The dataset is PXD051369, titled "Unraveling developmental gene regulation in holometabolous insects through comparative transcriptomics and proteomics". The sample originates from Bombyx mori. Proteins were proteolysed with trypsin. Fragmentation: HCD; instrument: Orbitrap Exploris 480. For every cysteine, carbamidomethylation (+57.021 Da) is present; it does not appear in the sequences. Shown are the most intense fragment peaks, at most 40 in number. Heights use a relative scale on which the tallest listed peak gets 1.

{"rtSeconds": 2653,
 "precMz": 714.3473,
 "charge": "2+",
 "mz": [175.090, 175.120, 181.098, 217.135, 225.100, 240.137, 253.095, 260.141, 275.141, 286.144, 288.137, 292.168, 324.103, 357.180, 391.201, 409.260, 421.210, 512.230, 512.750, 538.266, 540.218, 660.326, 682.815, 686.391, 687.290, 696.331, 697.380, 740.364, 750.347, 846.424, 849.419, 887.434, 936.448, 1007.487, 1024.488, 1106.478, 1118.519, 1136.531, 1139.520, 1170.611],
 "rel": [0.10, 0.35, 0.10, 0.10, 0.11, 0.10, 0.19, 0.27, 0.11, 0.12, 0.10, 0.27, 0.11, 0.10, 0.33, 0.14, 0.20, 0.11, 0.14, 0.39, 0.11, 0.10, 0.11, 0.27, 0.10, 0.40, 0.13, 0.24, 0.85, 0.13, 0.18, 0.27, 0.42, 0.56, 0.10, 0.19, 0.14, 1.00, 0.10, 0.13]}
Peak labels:
* 175.120 = y1
* 275.141 = b2-NH3
* 292.168 = b2
* 421.210 = b3
* 538.266 = y4
* 750.347 = y6
* 849.419 = y7
* 936.448 = y8
* 1007.487 = y9
* 1118.519 = y10-H2O
* 1136.531 = y10
Sequence: YKEASVPDAYER
Est. probability: 99%
Mods: none | Formula: C63H94N16O22 | Calculated monoisotopic mass: 1426.6729 Da | Precursor error: +5.0 ppm | Intensity explained: 50% | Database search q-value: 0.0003 | Protein's organism: Bombyx mori | Order not fixed by the main ion series: Y1-K2, P7-D8, A9-E11